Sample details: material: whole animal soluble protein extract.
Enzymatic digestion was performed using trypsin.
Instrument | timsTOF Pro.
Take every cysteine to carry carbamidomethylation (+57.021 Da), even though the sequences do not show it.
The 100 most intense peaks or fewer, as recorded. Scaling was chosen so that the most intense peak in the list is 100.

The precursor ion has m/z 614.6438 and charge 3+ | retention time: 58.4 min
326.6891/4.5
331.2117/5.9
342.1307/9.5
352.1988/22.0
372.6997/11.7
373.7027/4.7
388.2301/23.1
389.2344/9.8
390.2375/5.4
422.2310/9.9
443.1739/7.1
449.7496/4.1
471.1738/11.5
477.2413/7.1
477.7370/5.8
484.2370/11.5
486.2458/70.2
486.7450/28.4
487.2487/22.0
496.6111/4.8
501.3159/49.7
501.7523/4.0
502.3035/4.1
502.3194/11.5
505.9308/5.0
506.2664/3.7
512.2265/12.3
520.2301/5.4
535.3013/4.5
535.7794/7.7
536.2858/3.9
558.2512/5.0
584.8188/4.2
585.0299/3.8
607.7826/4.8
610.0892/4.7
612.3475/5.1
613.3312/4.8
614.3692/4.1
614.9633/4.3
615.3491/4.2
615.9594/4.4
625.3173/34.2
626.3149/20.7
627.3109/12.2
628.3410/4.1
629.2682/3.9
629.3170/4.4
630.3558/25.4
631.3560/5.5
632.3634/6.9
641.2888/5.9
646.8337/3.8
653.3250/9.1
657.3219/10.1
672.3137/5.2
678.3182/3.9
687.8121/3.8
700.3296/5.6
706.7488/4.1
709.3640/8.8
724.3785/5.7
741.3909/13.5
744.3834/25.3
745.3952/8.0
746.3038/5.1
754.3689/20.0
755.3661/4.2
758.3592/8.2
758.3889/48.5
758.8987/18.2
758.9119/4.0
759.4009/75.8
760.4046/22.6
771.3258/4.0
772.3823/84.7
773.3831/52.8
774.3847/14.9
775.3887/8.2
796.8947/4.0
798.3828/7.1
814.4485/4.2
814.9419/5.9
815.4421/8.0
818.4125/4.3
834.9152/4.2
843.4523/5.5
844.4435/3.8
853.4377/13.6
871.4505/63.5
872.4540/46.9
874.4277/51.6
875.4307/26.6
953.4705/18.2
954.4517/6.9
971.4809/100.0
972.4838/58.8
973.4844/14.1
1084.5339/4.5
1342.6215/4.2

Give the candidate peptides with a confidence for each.
TIHCLFVPDEEIGGVR
Match probability: 99%

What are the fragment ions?
y3 (331.2117) | y4 (388.2301) | y5 (501.3159) | y6 (630.3558) | y7 (759.4009) | y8 (874.4277) | y9 (971.4809) | y9++ (486.2458) | y10++ (535.7794) | b3 (352.1988) | b4 (512.2265) | b5 (625.3173) | b6 (772.3823) | b7 (871.4505) | y6-H2O (612.3475) | y7-H2O (741.3909) | y9-H2O (953.4705) | y9-NH3 (954.4517) | y9-H2O++ (477.2413) | y9-NH3++ (477.7370) | b6-H2O (754.3689) | b7-H2O (853.4377) | a4 (484.2370) | a6 (744.3834) | a7 (843.4523) | int(PDE) (342.1307) | int(PDEE) (471.1738) | int(HCLF) (558.2512) | y4 M+1 (389.2344) | y4 M+2 (390.2375) | y9++ M+1 (486.7450) | y9++ M+2 (487.2487) | y5 M+1 (502.3194) | y10++ M+1 (536.2858) | b5 M+1 (626.3149) | y6 M+1 (631.3560) | b6-H2O M+1 (755.3661) | y7 M+1 (760.4046) | b6 M+1 (773.3831) | b6 M+2 (774.3847) | b6 M+3 (775.3887) | b7 M+1 (872.4540) | y8 M+1 (875.4307) | y9 M+1 (972.4838) | y9 M+2 (973.4844)

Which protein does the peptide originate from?
N-acyl-aliphatic-L-amino acid amidohydrolase (EDS130_LOCUS11061, A0A814JM58, Adineta ricciae), residues 134 to 149 (shared; other genes: 9).

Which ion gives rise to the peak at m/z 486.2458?
m/z 486.2458: y9++, the last 9 residues (PDEEIGGVR), charge 2+.